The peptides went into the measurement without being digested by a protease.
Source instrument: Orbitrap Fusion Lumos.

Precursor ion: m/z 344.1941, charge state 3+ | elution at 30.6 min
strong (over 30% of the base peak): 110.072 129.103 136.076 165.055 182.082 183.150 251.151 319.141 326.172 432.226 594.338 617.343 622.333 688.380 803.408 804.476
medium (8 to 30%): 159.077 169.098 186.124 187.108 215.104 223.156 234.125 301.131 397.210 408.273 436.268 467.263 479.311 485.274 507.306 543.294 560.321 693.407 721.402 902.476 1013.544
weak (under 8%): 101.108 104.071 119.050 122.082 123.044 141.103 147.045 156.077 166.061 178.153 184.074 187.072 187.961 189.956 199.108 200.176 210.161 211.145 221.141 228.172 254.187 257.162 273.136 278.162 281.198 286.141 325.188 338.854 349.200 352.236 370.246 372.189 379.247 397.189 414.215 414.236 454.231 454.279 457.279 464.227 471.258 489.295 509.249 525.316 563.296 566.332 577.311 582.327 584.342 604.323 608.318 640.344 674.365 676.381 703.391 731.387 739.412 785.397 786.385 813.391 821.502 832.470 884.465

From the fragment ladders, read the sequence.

Precursor neutral mass is 1029.560 Da (m/z 344.1941, charge state 3+).

We read the y series from the C-terminus, starting from water plus a proton (19.018):
y1 182.082: +163.064 = Y
y2 319.141: +137.059 = H
y3 432.226: +113.085 = L/I
y4 560.321: +128.095 = K
y5 617.343: +57.022 = G
y6 688.380: +71.037 = A
y7 803.408: +115.028 = D
y8 902.476: +99.068 = V
Last y ion to whole peptide (MH+): 128.09 = K

b series, N-terminal end first, starting from the mass of a proton (1.007):
b2 228.172: +227.165 = possibly K + V
b ion 414.236: +186.064 = possibly W, or A + D, or E + G
b ion 471.258: +57.022 = G

Assigned peptide KVDAGKLHY, theoretical mass 1029.561 Da. The steps do not tell L from I, so the letters chosen there are not shown by the ladders.

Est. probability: 0.99
Explained peaks: y1 182.08; y2 319.14; y3 432.23; y4 560.32; y5 617.34; y6 688.38; y7 803.41; y8 902.48; b2 228.17; b4 414.24; b5 471.26; y2-H2O 301.13; y3-H2O 414.22; y4-NH3 543.29; y7-H2O 785.40; y7-NH3 786.39; y8-H2O 884.47; b2-H2O 210.16; b2-NH3 211.15; b3-H2O 325.19; b3-NH3 326.17; b4-NH3 397.21; b4-NH3(2+) 199.11; b5-NH3 454.23; b6-NH3 582.33; b8-NH3 832.47; a1 101.11; a2 200.18; DA-CO internal 159.08; GK internal 186.12; DA internal 187.07; VD-CO internal 187.11; VD internal 215.10; LH-CO internal 223.16; LH internal 251.15; AGK internal 257.16; VDA internal 286.14; AGKL internal 370.25; DAGK internal 372.19; KLH internal 379.25; GKLH internal 436.27; imm(H) 110.07; imm(Y) 136.08